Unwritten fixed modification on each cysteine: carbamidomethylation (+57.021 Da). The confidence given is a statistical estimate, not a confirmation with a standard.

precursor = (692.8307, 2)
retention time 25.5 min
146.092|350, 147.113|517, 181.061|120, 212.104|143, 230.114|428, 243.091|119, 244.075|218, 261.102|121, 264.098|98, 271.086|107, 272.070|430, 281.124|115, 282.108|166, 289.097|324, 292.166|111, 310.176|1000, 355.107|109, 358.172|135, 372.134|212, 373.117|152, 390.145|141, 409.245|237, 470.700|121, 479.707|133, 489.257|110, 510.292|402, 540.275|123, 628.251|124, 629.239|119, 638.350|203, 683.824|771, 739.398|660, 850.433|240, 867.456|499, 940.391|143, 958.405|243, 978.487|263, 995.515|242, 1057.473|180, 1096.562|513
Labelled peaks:
y_2: 310.176
precursor-H2O²⁺: 683.824
y_6: 739.398
y_1: 147.113
y_9: 1096.562
y_7: 867.456
b_2-NH3: 272.070
TQ internal: 230.114
y_4: 510.292
b_2: 289.097
y_8-NH3: 978.487
b_8-H2O: 958.405
y_8: 995.515
y_7-NH3: 850.433
y_3: 409.245
b_3-H2O: 372.134
y_5: 638.350
b_9-H2O: 1057.473
b_3-NH3: 373.117
TQ-H2O internal: 212.104
b_3: 390.145
TQQ internal: 358.172
b_5-H2O: 628.251
y_9-NH3²⁺: 540.275
a_2: 261.102
b_5-NH3: 629.239
y_2-H2O: 292.166
y_8-H2O²⁺: 489.257
b_2-H2O: 271.086
Shortlist:
1. QCTQQTQTVYK [0.99]
Modifications: only the fixed ones | Formula: C57H93N17O21S | Monoisotopic mass: 1383.6453 Da | Mass error: +1.1 ppm | Bond coverage: 9 of 10 | Source protein: C2 domain containing protein (EHI_069320, C4LWM0) | Residues: 33-43 | Neutral mass: 1383.647 Da

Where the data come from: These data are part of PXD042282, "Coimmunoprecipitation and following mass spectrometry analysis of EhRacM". The material is from Entamoeba histolytica HM-1:IMSS. Peptides were produced with trypsin as the protease. Mass spectrometer used: Orbitrap Fusion Lumos.